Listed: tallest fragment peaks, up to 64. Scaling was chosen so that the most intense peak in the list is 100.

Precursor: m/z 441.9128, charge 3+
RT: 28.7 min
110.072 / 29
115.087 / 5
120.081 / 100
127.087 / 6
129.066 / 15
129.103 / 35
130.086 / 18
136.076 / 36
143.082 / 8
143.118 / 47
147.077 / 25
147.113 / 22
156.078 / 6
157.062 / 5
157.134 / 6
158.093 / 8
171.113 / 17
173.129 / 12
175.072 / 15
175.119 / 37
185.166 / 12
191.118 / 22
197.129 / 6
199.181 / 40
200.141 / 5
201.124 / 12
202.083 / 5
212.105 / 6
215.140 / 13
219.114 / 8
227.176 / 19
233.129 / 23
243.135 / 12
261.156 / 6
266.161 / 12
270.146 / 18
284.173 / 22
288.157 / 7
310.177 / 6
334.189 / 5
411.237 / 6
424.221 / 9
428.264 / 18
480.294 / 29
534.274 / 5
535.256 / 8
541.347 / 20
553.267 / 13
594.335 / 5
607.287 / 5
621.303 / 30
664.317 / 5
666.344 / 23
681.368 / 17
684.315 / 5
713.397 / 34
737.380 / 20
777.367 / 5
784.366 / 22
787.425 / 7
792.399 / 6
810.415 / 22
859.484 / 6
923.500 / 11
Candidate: SSLLLQ(+0.98)SNPVHK, very high
PTMs: deamidation on Q6 | Theoretical neutral mass: 1322.7194 Da | Bond coverage: 9 of 11 | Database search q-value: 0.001 | Measured neutral mass: 1322.717 Da | Stretches of unproven order: P9-V10
Ion assignments:
110.072 / 29 "immonium H"
115.087 / 5 "none"
120.081 / 100 "none"
127.087 / 6 "none"
129.066 / 15 "none"
129.103 / 35 "y1-H2O"
130.086 / 18 "y1-NH3"
136.076 / 36 "none"
143.082 / 8 "none"
143.118 / 47 "none"
147.077 / 25 "a2"
147.113 / 22 "y1"
156.078 / 6 "none"
157.062 / 5 "b2-H2O"
157.134 / 6 "none"
158.093 / 8 "none"
171.113 / 17 "none"
173.129 / 12 "none"
175.072 / 15 "b2"
175.119 / 37 "none"
185.166 / 12 "none"
191.118 / 22 "none"
197.129 / 6 "none"
199.181 / 40 "none"
200.141 / 5 "none"
201.124 / 12 "none"
202.083 / 5 "none"
212.105 / 6 "none"
215.140 / 13 "none"
219.114 / 8 "none"
227.176 / 19 "none"
233.129 / 23 "none"
243.135 / 12 "none"
261.156 / 6 "none"
266.161 / 12 "y2-H2O"
270.146 / 18 "b3-H2O"
284.173 / 22 "y2"
288.157 / 7 "b3"
310.177 / 6 "none"
334.189 / 5 "int PVH"
411.237 / 6 "none"
424.221 / 9 "none"
428.264 / 18 "none"
480.294 / 29 "y4"
534.274 / 5 "none"
535.256 / 8 "none"
541.347 / 20 "none"
553.267 / 13 "none"
594.335 / 5 "y5"
607.287 / 5 "none"
621.303 / 30 "none"
664.317 / 5 "none"
666.344 / 23 "none"
681.368 / 17 "y6"
684.315 / 5 "none"
713.397 / 34 "none"
737.380 / 20 "none"
777.367 / 5 "none"
784.366 / 22 "none"
787.425 / 7 "none"
792.399 / 6 "y7-H2O"
810.415 / 22 "y7"
859.484 / 6 "none"
923.500 / 11 "y8"

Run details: The sample was digested using trypsin. Fragmentation was carried out by HCD.